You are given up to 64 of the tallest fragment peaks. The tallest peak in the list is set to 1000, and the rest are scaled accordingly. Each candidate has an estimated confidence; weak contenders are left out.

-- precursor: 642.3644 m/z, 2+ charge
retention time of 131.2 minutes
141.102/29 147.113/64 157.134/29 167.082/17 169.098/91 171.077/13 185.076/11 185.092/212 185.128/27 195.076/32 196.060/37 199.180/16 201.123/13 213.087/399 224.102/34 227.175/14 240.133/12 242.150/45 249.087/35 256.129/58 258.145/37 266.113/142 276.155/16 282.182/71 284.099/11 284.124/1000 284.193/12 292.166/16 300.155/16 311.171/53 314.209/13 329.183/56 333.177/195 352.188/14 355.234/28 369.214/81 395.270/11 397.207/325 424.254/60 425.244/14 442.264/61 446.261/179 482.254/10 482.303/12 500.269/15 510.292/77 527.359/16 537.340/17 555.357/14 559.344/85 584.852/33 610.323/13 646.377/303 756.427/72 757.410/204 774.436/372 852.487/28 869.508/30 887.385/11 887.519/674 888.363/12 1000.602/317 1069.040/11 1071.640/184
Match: DPALIQSLLGEK
Certainty: confident
Competing matches: none close
Modified residues: none
Chemical formula: C57H98N14O19
Mass error: +0.8 ppm
Residues whose order the peaks leave open: none
Fragment matches: 141.10 -> internal PA-CO; 147.11 -> y1; 157.13 -> internal AL-CO; 169.10 -> internal PA; 185.09 -> a2; 185.13 -> internal AL; 195.08 -> b2-H2O; 199.18 -> internal LI-CO; 201.12 -> internal SL; 213.09 -> b2; 227.18 -> internal LI; 242.15 -> internal IQ; 256.13 -> a3; 258.15 -> y2-H2O; 266.11 -> b3-H2O; 276.16 -> y2; 282.18 -> internal PAL; 284.12 -> b3; 300.16 -> internal LGE; 311.17 -> internal IQS-H2O; 314.21 -> internal SLL; 329.18 -> internal IQS; 333.18 -> y3; 355.23 -> internal LIQ; 369.21 -> a4; 397.21 -> b4; 442.26 -> internal LIQS; 446.26 -> y4; 510.29 -> b5; 559.34 -> y5; 584.85 -> y11++; 646.38 -> y6; 756.43 -> y7-H2O; 757.41 -> y7-NH3; 774.44 -> y7; 869.51 -> y8-H2O; 887.52 -> y8; 1000.60 -> y9; 1071.64 -> y10

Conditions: Sample conditions: organism: Bdellovibrio bacteriovorus; material: cells; extract: whole cell extract; method: Q Exactive, HCD, 120 min gradient. Proteolytic enzyme: trypsin. Ions fragmented via HCD.